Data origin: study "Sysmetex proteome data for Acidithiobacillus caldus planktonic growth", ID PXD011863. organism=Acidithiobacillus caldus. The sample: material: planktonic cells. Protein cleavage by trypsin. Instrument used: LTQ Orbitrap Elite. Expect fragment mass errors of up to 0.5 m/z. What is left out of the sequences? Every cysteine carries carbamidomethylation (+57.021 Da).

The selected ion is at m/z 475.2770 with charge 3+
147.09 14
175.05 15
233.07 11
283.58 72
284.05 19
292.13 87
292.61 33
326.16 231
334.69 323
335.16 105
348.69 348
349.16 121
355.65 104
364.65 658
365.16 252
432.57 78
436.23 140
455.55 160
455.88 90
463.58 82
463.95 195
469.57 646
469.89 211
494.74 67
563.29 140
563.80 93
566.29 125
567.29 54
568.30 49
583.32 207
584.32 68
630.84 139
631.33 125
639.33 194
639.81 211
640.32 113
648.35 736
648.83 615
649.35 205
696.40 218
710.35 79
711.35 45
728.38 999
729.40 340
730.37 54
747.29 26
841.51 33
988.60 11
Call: KGIHFIPQRAEK (prob. 0.99)
PTMs: none
Calculated mass: 1422.8096 Da
Precursor mass error: -0.3 ppm
Backbone bonds with an ion: 7 of 11
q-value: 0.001
Taxon: Acidithiobacillus caldus
Order not shown by the fragments: G2-I3, Q8-E11
Assignments: y1 +K = 147.09; y5 = 631.33; y6 +P = 728.38; y6^2 = 364.65; y7 +I = 841.51; y8 +F = 988.60; y8^2 = 494.74; y9^2 +H = 563.29; y11^2 +GI = 648.35; y11^3 = 432.57; b4 = 436.23; b5 +F = 583.32; b5^2 = 292.13; b6 +I = 696.40; b6^2 = 348.69; y6-H2O = 710.35; y6-H2O^2 = 355.65; b11-NH3^2 or b11-H2O^2 = 630.84; b11^2 or y11-H2O^2 = 639.33; p-H2O^3 = 469.57; b5 M+1 = 584.32; y6 M+1 = 729.40